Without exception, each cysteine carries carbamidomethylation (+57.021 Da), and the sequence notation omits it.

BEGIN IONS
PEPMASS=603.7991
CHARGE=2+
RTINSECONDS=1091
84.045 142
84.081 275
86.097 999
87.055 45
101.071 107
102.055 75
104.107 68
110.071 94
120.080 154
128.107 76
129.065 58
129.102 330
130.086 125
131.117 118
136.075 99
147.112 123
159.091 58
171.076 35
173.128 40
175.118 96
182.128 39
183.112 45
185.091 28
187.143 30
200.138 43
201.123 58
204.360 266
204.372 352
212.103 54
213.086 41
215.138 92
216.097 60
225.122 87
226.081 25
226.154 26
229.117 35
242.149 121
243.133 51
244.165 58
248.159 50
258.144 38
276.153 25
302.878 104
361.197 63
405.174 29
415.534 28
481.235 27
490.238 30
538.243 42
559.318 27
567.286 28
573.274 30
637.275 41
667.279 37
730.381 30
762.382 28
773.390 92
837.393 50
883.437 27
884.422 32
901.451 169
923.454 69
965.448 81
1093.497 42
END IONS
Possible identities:
* LQQSLM(ox)EWR [99%]
Modified residues: oxidation on M6
Theoretical neutral mass: 1205.5863 Da
Bond coverage: 7 of 8
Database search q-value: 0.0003
Protein match: von Willebrand factor A domain-containing protein 8 (Vwa8, Q8CC88)
Precursor neutral mass: 1205.584 Da
Ions assigned: Imm-L/I at 86.097; y7-CH4SO at 901.451; Imm-E-H2O at 84.045; b2 at 242.149; Imm-Q at 101.071; y1 at 175.118; y6-CH4SO at 773.390; b2-NH3 at 225.122; y7 at 965.448; Imm-E at 102.055; y2 at 361.197; Imm-W at 159.091; y6 at 837.393; y8 at 1093.497; y4 at 637.275; y4-CH4SO at 573.274; y3 at 490.238

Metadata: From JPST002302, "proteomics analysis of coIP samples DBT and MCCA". The sample under study is from Mus musculus. Recorded for this sample: treatment: anti-DBT antibody pull-down. Protein cleavage by trypsin. Instrument and fragmentation method: Q Exactive, HCD.